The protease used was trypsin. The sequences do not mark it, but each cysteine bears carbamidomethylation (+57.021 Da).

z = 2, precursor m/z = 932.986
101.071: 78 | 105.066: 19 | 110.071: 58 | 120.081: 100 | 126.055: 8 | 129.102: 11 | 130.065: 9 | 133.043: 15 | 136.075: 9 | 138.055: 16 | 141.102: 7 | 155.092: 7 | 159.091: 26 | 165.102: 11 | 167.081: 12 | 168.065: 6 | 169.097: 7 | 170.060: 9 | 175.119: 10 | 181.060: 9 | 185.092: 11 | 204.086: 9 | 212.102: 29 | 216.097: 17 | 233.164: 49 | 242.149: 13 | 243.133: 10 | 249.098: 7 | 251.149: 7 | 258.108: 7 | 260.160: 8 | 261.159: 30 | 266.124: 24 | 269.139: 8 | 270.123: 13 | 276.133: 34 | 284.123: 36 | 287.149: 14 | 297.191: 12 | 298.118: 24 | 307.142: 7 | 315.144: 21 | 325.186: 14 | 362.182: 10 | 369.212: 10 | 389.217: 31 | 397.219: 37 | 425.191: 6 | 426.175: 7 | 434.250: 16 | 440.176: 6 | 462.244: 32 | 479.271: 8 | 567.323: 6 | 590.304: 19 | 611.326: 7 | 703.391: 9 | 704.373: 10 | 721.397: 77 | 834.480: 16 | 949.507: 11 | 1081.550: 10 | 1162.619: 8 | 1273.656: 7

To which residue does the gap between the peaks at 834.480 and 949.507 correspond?
The difference is 115.027, which corresponds to aspartate (D), residue mass 115.027.

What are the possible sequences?
#1 IFQWQNVDLPGGLHQL [confident, 99%]

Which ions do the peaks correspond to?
[(101.071, "immonium Q"), (110.071, "immonium H"), (120.081, "immonium F"), (159.091, "immonium W"), (212.102, "internal PGG"), (233.164, "a2"), (242.149, "y2-H2O"), (243.133, "y2-NH3"), (251.149, "internal LH"), (260.160, "y2"), (261.159, "b2"), (266.124, "internal HQ"), (276.133, "internal FQ"), (287.149, "internal QW-CO"), (315.144, "internal QW"), (325.186, "internal LPGG"), (389.217, "b3"), (397.219, "y3"), (462.244, "internal PGGLH"), (567.323, "y5"), (590.304, "internal PGGLHQ"), (704.373, "y7-NH3"), (721.397, "y7"), (834.480, "y8"), (949.507, "y9"), (1162.619, "y11"), (1273.656, "y12-NH3")]

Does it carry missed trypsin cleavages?
Zero missed sites.